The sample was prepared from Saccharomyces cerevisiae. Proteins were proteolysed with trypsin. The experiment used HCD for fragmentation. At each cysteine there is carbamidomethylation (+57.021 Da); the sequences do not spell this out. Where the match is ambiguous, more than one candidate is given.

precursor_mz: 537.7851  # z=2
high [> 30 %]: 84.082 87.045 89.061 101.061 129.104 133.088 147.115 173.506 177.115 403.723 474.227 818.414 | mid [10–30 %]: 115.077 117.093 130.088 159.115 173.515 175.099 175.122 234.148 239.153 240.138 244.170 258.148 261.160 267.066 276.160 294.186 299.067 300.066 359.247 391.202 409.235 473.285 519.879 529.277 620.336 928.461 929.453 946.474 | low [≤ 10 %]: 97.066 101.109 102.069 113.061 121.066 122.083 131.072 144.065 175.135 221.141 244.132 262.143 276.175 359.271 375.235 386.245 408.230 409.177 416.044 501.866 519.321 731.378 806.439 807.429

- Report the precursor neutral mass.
  1073.556 Da, calculated as (m/z − 1.00728) × 2.

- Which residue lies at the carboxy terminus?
  Lysine, i.e. K.

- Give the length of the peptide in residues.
  Peptide length = 9 residues.

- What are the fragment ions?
  immonium K-NH3 = 84.082, a1 = 101.109, y1-H2O = 129.104, y1-NH3 = 130.088, y1 = 147.115, b2-H2O = 239.153, b2-NH3 = 240.138, y2-H2O = 258.148, y2 = 276.160, parent-NH3^2 = 529.277, y6 = 731.378, y7 = 818.414, b8 = 928.461, y8-NH3 = 929.453, y8 = 946.474

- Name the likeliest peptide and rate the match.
  KQSNNQVEK
Confidence in the match: 99%
Alternatives: nothing close